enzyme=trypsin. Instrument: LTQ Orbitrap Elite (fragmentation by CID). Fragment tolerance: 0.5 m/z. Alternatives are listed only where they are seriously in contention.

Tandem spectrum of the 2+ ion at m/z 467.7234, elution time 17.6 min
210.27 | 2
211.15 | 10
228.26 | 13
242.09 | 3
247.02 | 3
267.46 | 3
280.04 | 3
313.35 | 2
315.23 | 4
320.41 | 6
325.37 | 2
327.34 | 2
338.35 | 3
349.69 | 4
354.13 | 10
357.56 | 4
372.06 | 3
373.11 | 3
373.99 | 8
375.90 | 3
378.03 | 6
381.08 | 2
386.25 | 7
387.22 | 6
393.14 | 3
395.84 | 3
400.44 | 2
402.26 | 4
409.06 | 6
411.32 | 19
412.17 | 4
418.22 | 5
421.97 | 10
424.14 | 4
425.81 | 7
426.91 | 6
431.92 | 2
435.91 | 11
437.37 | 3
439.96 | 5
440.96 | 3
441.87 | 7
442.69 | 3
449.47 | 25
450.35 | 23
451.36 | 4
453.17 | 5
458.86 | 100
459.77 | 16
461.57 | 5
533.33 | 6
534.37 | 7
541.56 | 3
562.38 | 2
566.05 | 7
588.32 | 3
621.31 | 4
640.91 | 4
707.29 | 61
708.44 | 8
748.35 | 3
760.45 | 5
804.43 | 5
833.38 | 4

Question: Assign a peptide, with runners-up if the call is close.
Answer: LNSSM(ox)GPGR
Estimated confidence: 95%

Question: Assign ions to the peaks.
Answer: b2-18 (210.27); b2-17 (211.15); b2 (228.26); b3 (315.23); y7^2 (354.13); y4 (386.25); b4 (402.26); y8^2 (411.32); p-18^2 (458.86); y5 (533.33); b6-18 (588.32); y7 (707.29); y7 isotope (708.44); b8 (760.45)

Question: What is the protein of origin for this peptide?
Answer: Galectin (A0A8C0PTM7), residues 295 to 303; number of other genes with the same peptide: 10.

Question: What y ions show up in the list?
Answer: y4, y5, y7 and y8.

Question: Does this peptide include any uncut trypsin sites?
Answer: None present.

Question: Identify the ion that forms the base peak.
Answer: That peak, m/z 458.86, is p-18^2: the whole peptide after loss of water.